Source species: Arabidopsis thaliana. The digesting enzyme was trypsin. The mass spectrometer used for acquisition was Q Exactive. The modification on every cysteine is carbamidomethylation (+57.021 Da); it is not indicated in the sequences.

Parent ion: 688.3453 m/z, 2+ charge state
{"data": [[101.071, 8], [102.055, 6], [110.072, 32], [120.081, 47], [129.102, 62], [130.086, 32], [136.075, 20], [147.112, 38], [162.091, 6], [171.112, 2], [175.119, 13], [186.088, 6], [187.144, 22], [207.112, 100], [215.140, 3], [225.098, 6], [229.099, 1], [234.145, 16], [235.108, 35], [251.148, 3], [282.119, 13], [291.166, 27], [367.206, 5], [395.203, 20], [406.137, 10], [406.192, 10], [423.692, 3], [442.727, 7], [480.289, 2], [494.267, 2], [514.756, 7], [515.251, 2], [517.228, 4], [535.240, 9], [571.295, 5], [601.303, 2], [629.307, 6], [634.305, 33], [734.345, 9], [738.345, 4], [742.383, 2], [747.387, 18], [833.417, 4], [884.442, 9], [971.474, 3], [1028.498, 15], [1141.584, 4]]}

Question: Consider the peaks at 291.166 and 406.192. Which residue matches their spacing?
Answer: Observed difference: 115.026. Matching residue: aspartate (D). Residue mass: 115.027.

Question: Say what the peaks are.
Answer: {"a2": 207.112, "y1-18": 129.102, "immonium F": 120.081, "y1": 147.112, "b2": 235.108, "y6": 634.305, "y1-17": 130.086, "immonium H": 110.072, "y3": 291.166, "int LGSH": 395.203, "y7": 747.387, "y2": 234.145, "y10": 1028.498, "int GSH": 282.119, "y4": 406.192, "y5": 535.240, "y8": 884.442, "y10^2": 514.756, "y8^2": 442.727, "b6": 629.307, "int SH": 225.098, "immonium E": 102.055, "y11^2": 571.295, "y11": 1141.584, "y5-18": 517.228, "int HI": 251.148, "y9": 971.474, "b7": 742.383, "int LG": 171.112}

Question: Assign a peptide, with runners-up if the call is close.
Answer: SFLGSHIVEDGSK
Reliability: 99%

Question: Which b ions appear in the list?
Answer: b2, b6 and b7.

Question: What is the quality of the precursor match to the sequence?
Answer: With a calculated m/z of 688.3462, the error comes to -1.4 ppm.

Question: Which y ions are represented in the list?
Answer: y1, y2, y3, y4, y5, y6, y7, y8, y9, y10 and y11.